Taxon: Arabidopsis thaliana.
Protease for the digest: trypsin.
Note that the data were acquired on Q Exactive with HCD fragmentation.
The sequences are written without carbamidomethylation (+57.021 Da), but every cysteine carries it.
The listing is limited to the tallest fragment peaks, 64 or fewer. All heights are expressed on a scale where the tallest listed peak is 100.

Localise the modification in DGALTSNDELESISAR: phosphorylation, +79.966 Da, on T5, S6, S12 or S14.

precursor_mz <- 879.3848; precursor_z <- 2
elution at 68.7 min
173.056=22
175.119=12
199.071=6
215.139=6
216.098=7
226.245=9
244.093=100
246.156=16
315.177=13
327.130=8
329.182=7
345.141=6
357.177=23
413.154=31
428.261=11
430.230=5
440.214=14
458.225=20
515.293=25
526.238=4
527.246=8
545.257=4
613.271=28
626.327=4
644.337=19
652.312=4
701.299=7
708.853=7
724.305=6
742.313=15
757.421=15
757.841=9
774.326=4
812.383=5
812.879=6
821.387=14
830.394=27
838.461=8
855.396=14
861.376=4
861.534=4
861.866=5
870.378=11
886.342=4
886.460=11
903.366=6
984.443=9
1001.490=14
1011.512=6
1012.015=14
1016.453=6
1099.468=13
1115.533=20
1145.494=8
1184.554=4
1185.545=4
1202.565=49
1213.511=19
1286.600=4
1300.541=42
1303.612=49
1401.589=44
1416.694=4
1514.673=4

The ion evidence from y3 at 413.154 and y4 at 526.238 matches a modified S14 and not a modification on S12. Ion evidence (y3 at 413.154, y5 at 613.271 and y10 at 1213.511) fits S14, not S6. Compatible with y3 at 413.154, y5 at 613.271 and y11 at 1300.541: S14. Not compatible: T5. Assigned site S14: DGALTSNDELESIS(ph)AR.

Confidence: 0.99
Peak assignments: 173.06 = b2, 175.12 = y1, 215.14 = internal LT, 216.10 = a3, 244.09 = b3, 246.16 = y2, 315.18 = y3-H3PO4, 329.18 = a4, 357.18 = b4, 413.15 = y3, 428.26 = y4-H3PO4, 430.23 = a5, 440.21 = b5-H2O, 458.23 = b5, 515.29 = y5-H3PO4, 526.24 = y4, 527.25 = b6-H2O, 545.26 = b6, 613.27 = y5, 644.34 = y6-H3PO4, 652.31 = y12-H3PO4 2+, 701.30 = y12 2+, 708.85 = y13-H3PO4 2+, 724.31 = y6-H2O, 742.31 = y6, 757.42 = y7-H3PO4, 757.84 = y13 2+, 774.33 = b8, 830.39 = p-H3PO4 2+, 855.40 = y7, 870.38 = p-H2O 2+, 886.34 = b9-NH3, 886.46 = y8-H3PO4, 903.37 = b9, 984.44 = y8, 1001.49 = y9-H3PO4, 1016.45 = b10, 1099.47 = y9, 1115.53 = y10-H3PO4, 1145.49 = b11, 1202.57 = y11-H3PO4, 1213.51 = y10, 1300.54 = y11, 1303.61 = y12-H3PO4, 1401.59 = y12, 1416.69 = y13-H3PO4, 1514.67 = y13